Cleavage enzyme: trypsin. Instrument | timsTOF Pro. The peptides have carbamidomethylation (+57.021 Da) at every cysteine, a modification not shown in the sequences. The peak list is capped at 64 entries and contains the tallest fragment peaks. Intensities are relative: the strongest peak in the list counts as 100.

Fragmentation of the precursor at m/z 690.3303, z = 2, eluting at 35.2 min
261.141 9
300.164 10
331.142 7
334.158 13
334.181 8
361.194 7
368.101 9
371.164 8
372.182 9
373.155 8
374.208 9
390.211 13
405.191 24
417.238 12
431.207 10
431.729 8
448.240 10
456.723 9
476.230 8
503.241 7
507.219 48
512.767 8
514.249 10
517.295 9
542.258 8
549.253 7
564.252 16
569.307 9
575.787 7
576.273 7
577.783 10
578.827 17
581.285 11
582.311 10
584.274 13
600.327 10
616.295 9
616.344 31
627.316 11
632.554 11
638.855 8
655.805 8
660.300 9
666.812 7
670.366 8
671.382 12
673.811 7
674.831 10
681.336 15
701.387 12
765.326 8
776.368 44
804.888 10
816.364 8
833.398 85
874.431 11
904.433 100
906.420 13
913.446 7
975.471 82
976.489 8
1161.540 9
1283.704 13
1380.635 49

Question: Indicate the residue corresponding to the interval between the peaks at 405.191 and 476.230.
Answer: Between the peaks lies a gap of 71.039, matching alanine (A), for which the residue mass is 71.037.

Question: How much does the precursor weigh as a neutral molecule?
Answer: 1378.646 Da, from (m/z − 1.00728) × 2.

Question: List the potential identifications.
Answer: AFWAAGCAQLER 0.99

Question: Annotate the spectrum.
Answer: internal FW at 334.158, b3 at 405.191, y3 at 417.238, b4 at 476.230, y10(2+) at 581.285, y5 at 616.344, precursor-H2O(2+) at 681.336, y6 at 776.368, y7-NH3 at 816.364, y7 at 833.398, y8 at 904.433, y9 at 975.471, y10 at 1161.540